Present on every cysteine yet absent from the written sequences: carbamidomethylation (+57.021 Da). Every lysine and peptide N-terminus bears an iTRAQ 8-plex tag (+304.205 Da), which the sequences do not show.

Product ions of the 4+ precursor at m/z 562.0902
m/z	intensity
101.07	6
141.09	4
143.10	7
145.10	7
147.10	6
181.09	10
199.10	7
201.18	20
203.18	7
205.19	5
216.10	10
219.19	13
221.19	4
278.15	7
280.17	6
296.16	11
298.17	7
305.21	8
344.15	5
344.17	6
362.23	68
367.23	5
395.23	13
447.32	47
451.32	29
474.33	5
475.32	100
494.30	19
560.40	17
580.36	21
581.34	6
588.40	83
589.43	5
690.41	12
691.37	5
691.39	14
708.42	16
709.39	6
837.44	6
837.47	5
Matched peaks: 216.10: internal SQ; 278.15: internal PPT-H2O; 280.17: internal PTV-H2O; 296.16: internal PPT; 298.17: internal PTV; 305.21: whole tag; 362.23: b1; 447.32: a2; 451.32: y1; 475.32: b2; 494.30: internal PPTVV; 560.40: a3; 580.36: y2; 588.40: b3; 690.41: y3-H2O; 691.39: y3-NH3; 708.42: y3
Call: GLLPPTVVSQQLQEK
Estimated confidence: 0.90
Also possible: none close
Calculated monoisotopic mass: 2244.3303 Da
Share of listed intensity explained: 74%
Bonds covered: 6 of 14
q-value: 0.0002
Precursor neutral mass: 2244.332 Da
Order not shown by the fragments: P4-L12

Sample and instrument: The material is from Arachis hypogaea. Conditions of this sample: run type: fraction series; material: shell; extract: high-pH reversed-phase peptide fraction; itraq channels: mixed treatment conditions. Enzymatic digestion was performed using trypsin. MS used: TripleTOF 5600.